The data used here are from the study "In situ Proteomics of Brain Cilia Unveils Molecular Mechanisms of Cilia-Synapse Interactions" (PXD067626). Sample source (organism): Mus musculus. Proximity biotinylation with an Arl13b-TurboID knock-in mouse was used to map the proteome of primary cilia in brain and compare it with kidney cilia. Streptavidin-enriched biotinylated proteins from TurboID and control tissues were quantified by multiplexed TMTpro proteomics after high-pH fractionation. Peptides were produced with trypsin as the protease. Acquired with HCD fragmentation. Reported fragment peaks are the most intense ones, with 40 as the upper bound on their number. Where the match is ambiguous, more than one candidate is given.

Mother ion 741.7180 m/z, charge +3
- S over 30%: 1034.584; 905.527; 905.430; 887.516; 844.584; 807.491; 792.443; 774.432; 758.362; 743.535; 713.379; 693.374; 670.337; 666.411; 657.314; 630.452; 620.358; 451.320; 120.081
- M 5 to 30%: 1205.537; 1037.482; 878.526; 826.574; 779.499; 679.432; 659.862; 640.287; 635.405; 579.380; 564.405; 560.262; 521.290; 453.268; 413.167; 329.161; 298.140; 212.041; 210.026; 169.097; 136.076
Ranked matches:
* (+304.21)-SVSDVLLDNAFTPPC(+57.02)QR	confident, 99%
Modified residues: a TMTpro tag on the N-terminus and carbamidomethylation on C15
Monoisotopic mass: 2222.1326 Da
Precursor error: -0.2 ppm
Organism: Mus musculus
Measured neutral mass: 2222.132 Da
Termini: one end was not made by the enzyme
Order not shown by the fragments: S1-D4, D8-A10, P14-R17
Annotated peaks: 120.081 -> F immonium, 329.161 -> y5++, 560.262 -> y4, 640.287 -> y5-NH3, 657.314 -> y5, 693.374 -> b4, 758.362 -> y6, 774.432 -> b5-H2O, 792.443 -> b5, 887.516 -> b6-H2O, 905.430 -> y7, 905.527 -> b6, 1205.537 -> y10